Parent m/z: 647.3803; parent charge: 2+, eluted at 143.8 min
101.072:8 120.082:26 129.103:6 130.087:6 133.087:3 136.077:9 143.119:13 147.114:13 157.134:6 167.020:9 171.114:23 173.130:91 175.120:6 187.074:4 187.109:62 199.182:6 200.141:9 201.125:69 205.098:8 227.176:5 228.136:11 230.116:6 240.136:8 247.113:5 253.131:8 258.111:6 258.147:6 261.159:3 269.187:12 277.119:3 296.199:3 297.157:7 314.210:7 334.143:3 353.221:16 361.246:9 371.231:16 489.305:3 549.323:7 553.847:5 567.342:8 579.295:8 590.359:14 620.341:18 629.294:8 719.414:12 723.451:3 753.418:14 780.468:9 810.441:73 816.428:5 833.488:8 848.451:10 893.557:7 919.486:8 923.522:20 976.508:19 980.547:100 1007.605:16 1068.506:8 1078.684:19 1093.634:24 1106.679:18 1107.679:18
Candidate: SLIGLGYTQTLK, high
Modified residues: none | Mass error: +9.3 ppm | Explained intensity: 58% | Bonds covered: 9 of 11 | Protein match: Non-selective voltage-gated ion channel VDAC1 (VDAC1, P21796) | Position in protein: 241-252 | Species: Homo sapiens | Order not fixed by the main ion series: S1-L2, T10-L11
Identified fragments: {"147.114": "y1", "361.246": "y3", "489.305": "y4", "590.359": "y5", "753.418": "y6", "810.441": "y7", "923.522": "y8", "980.547": "y9", "1093.634": "y10", "201.125": "b2", "314.210": "b3", "371.231": "b4", "129.103": "y1-H2O", "130.087": "y1-NH3", "296.199": "b3-H2O", "353.221": "b4-H2O", "173.130": "a2", "143.119": "internal-IG-CO", "171.114": "internal-IG", "199.182": "internal-LI-CO", "227.176": "internal-LI", "228.136": "internal-GLG", "230.116": "internal-TQ", "101.072": "immonium Q", "136.077": "immonium Y"}

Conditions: Sample: Homo sapiens. Sample details: method: Q Exactive, LC-MS/MS. Fragmentation mode: HCD.